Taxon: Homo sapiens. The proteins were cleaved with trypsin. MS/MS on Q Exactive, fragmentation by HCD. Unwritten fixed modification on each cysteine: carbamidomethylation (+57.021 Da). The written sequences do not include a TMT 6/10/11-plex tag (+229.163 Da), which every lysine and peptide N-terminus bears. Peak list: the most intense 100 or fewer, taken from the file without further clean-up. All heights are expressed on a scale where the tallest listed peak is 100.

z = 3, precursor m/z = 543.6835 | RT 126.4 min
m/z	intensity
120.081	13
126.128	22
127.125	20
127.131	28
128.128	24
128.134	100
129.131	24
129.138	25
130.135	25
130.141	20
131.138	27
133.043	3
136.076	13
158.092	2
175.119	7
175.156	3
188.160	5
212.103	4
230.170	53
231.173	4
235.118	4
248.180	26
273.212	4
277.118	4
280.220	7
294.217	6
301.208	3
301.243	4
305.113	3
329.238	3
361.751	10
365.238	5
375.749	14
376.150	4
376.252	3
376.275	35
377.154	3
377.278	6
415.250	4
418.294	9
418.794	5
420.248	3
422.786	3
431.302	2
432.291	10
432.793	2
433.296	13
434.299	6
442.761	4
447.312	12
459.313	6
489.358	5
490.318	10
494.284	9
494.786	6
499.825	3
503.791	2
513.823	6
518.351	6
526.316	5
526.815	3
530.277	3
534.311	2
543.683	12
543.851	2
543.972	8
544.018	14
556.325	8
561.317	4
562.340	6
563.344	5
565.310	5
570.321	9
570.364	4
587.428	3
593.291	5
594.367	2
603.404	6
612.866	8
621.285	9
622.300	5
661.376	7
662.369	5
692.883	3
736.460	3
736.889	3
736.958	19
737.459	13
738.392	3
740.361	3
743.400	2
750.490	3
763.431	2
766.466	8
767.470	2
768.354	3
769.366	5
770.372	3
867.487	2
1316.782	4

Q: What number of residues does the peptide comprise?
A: Residue count: 7.

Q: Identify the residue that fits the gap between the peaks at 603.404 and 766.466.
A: gap=163.062; residue=tyrosine (Y); residue mass=163.063

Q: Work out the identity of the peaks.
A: 376.275 is y(1) +K, 490.318 is y(2) +N, 603.404 is y(3) +L, 766.466 is y(4) +Y, 587.428 is b(1) +K, 294.217 is b(1)^2, 750.490 is b(2) +Y, 375.749 is b(2)^2, 432.291 is b(3)^2 +I, 513.823 is b(4)^2 +Y, 570.364 is b(5)^2 +L, 543.683 is parent^3, 136.076 is immonium Y, 230.170 is whole tag, 126.128 is tag reporter, 127.125 is tag reporter, 127.131 is tag reporter, 128.128 is tag reporter, 128.134 is tag reporter, 129.131 is tag reporter, 129.138 is tag reporter, 130.135 is tag reporter, 130.141 is tag reporter, 131.138 is tag reporter, 231.173 is whole tag isotope, 376.252 is b(2)^2 isotope, 377.278 is y(1) isotope, 432.793 is b(3)^2 isotope, 544.018 is parent^3 isotope, 767.470 is y(4) isotope

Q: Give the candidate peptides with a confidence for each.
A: KYIYLNK
Match confidence: firm, 99%

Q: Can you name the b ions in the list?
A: b1, b2, b3, b4 and b5.

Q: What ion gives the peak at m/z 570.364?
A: Peak m/z 570.364 -> b(5)^2: the first 5 residues (KYIYL), charge 2+.